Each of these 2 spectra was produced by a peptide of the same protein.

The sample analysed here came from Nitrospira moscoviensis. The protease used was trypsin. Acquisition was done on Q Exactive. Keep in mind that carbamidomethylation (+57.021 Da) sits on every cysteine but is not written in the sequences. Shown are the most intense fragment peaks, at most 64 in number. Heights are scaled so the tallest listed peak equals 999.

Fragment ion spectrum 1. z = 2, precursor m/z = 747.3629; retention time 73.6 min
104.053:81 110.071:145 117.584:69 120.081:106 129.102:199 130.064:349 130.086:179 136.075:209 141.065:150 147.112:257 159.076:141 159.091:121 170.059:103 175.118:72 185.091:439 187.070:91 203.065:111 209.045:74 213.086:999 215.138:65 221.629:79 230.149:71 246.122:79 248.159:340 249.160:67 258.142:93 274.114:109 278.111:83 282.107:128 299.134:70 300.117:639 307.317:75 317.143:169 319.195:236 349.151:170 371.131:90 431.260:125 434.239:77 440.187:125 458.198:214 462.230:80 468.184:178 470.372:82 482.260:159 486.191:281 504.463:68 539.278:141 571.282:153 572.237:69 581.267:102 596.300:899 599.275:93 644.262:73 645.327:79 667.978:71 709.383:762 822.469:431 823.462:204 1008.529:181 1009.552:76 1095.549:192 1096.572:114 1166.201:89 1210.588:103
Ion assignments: y1 +K 147.112, y2 +T 248.159, y3 +A 319.195, y4 +Y 482.260, y5 +G 539.278, y6 +G 596.300, y7 +I 709.383, y8 +I 822.469, y9 +W 1008.529, y11 +DS 1210.588, b2 +AD 187.070, y1-H2O 129.102, y1-NH3 130.086, y2-H2O 230.149, y12-H2O²⁺ 645.327, a2 159.076, int(GGY) 278.111, int(PDS-H2O) 282.107, int(PDS) 300.117, int(GGYA) 349.151, int(PDSWI) 599.275, imm. Y 136.075, imm. W 159.091
Peptide candidates:
- ADPDSWIIGGYATK: 99%

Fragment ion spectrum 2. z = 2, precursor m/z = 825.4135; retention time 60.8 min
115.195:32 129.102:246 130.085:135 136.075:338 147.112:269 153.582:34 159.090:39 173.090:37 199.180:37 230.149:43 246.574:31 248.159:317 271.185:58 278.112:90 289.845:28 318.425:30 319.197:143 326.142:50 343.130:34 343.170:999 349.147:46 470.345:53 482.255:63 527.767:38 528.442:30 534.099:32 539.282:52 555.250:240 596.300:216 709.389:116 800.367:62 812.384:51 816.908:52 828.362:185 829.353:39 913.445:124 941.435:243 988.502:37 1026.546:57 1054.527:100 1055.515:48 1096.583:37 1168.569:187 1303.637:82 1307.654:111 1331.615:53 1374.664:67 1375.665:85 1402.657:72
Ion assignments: y1 +K 147.112, y2 +T 248.159, y3 +A 319.197, y4 +Y 482.255, y5 +G 539.282, y6 +G 596.300, y7 +I 709.389, y12 1307.654, b3 +RAD 343.170, b5 +PD 555.250, b7 +SW 828.362, b8 +I 941.435, b9 +I 1054.527, b9²⁺ 527.767, b11 +GG 1168.569, b13 +YA 1402.657, y1-H2O 129.102, y1-NH3 130.085, y2-H2O 230.149, b3-NH3 326.142, a7 800.367, a8 913.445, precursor-NH3²⁺ 816.908, int(AT) 173.090, int(GGY) 278.112, int(GGYA) 349.147, imm. Y 136.075, imm. W 159.090
Peptide candidates:
- RADPDSWIIGGYATK: 99%

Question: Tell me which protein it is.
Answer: Uncharacterized protein (NITMOv2_1415, A0A0K2GB78).

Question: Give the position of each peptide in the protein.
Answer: RADPDSWIIGGYATK (62-76), ADPDSWIIGGYATK (63-76).

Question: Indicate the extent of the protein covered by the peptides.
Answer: 15/152 residues (10%).